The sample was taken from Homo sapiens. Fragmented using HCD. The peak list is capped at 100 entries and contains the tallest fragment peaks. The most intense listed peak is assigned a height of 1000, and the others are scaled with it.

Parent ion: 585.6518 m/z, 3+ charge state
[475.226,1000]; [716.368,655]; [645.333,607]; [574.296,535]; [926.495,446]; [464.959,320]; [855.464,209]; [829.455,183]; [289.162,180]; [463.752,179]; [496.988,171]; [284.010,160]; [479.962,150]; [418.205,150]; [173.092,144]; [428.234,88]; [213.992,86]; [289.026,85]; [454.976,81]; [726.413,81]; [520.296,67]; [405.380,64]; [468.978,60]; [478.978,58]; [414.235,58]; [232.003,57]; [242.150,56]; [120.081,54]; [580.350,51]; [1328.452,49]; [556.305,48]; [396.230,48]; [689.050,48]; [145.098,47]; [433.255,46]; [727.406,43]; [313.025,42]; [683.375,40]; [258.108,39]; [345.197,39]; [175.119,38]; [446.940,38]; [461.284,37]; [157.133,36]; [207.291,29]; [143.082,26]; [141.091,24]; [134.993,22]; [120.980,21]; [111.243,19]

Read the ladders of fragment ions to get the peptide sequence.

The precursor ion (m/z 585.6518, charge 3+) has a neutral mass of 1753.934 Da.

We read the y series from the C-terminus, starting from water plus a proton (19.018):
y1 175.119: +156.101 = R
y ion 289.162: +114.043 = possibly N, or G + G
y ion 418.205: +129.043 = E
y ion 475.226: +57.021 = G
y ion 574.296: +99.070 = V
y ion 645.333: +71.037 = A
y ion 716.368: +71.035 = A
y ion 829.455: +113.087 = L/I
From the end of the y ladder to the whole peptide (MH+): 925.49 = a gap of unknown composition

The b-ion series, read from the N-terminus, with a start of 1.007 (one proton):
b2 173.092: +172.085 = possibly A + T
b4 414.235: +241.143 = possibly L/I + Q
b ion 726.413: +312.178 = a gap of unknown composition
b ion 855.464: +129.051 = E
b ion 926.495: +71.031 = A

Result: [gap 172.085][gap 241.143][gap 312.178]EALAAVGE[gap 114.043]R, incomplete where a mass is shown. I and L are not distinguished.

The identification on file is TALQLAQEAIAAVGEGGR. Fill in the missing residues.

TA weighs 172.085, for the gap of 172.085.
LQ weighs 241.143, for the gap of 241.143.
LAQ weighs 312.180, for the gap of 312.178.
GG weighs 114.043, for the gap of 114.043.
The whole peptide comes to 1753.932 Da, against 1753.934 measured.

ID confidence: 99%
Identified fragments:
475.23 → y5+
716.37 → y8+
645.33 → y7+
574.30 → y6+
926.50 → b9+
855.46 → b8+
829.46 → y9+
289.16 → y3+
418.21 → y4+
173.09 → b2+
726.41 → b7+
414.24 → b4+
242.15 → int(LQ)
580.35 → b6-H2O+
145.10 → a2+
258.11 → int(QE)
175.12 → y1+
143.08 → int(AA)